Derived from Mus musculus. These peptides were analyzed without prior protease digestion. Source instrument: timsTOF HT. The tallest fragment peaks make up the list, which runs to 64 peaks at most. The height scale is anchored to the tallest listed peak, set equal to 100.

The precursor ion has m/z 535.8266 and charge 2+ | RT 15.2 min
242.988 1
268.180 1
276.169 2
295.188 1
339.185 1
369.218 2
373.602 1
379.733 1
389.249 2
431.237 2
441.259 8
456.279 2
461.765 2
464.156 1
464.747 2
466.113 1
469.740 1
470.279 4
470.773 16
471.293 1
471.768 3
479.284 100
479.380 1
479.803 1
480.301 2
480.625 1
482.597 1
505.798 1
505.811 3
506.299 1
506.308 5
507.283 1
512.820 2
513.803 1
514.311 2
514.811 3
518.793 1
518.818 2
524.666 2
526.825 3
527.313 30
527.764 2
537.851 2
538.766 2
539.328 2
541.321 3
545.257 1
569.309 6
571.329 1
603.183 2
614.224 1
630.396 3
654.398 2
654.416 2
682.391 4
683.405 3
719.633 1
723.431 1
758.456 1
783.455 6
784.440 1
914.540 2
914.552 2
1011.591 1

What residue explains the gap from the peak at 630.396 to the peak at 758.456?
Observed 128.060, residue mass 128.059, matched to glutamine (Q).

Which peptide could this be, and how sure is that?
RGVQQLTRL
Match probability: 99%
Next best: n/a

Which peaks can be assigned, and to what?
m/z 295.188: b3-H2O
m/z 379.733: y6(2+)
m/z 389.249: y3
m/z 441.259: b4
m/z 461.765: b8-NH3(2+)
m/z 470.279: b8(2+)
m/z 526.825: precursor-H2O(2+)
m/z 527.313: precursor-NH3(2+)
m/z 541.321: a5
m/z 569.309: b5
m/z 630.396: y5
m/z 682.391: b6
m/z 758.456: y6
m/z 783.455: b7
m/z 914.540: y8

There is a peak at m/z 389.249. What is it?
m/z 389.249 is labelled y3, which refers to the last 3 residues (TRL), charge 1+.

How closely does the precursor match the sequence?
The calculated m/z comes out at 535.8251, for an error of +2.8 ppm.

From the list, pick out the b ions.
b4, b5, b6, b7 and b8.

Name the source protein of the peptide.
SCY1-like protein 2 (Scyl2, Q8CFE4), residues 88 to 96.